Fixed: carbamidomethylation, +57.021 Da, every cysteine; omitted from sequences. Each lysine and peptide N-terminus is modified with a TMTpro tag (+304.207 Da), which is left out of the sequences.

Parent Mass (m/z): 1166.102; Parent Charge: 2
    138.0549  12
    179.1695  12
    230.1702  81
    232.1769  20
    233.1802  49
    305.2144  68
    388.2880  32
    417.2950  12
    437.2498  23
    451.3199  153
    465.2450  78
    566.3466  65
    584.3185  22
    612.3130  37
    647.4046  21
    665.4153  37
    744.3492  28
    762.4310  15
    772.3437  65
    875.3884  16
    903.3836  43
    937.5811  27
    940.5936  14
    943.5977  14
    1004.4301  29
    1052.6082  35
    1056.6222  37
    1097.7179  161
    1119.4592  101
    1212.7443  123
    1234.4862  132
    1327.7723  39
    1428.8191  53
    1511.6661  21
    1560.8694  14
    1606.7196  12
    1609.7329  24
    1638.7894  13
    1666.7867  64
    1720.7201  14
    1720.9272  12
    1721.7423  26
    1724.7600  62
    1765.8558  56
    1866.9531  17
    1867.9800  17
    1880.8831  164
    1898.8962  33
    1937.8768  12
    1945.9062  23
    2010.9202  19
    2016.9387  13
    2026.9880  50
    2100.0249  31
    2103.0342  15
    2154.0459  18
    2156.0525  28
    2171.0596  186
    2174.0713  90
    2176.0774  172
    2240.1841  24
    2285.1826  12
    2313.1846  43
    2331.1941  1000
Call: CFCMTDDKVDK (99%)
Chemical formula: C81[13C]21H166N18[15N]6O30S3
Bond coverage: 10 of 10
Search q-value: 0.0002
Measured neutral mass: 2330.189 Da
Labelled peaks: y1 451.3199 | y2 566.3466 | y3 665.4153 | y4 1097.7179 | y5 1212.7443 | y6 1327.7723 | y7 1428.8191 | y10 1866.9531 | b1 465.2450 | b2 612.3130 | b3 772.3437 | b4 903.3836 | b5 1004.4301 | b6 1119.4592 | b7 1234.4862 | b8 1666.7867 | b9 1765.8558 | b10 1880.8831 | y3-18 647.4046 | a1 437.2498 | a2 584.3185 | a3 744.3492 | a4 875.3884 | a8 1638.7894 | prec 2331.1941 | int. DDKV 762.4310 | whole tag 305.2144

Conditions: This one is from Rattus norvegicus. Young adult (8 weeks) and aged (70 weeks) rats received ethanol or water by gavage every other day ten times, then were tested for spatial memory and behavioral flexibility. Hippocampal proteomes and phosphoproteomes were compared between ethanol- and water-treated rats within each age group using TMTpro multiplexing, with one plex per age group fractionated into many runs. Experimental condition: material: hippocampus; time: young adult (8 weeks old at start); tmt mix: ethanol gavage and water gavage rats; fraction: 5. Digest: trypsin. Mass spectrometer: Q Exactive HF.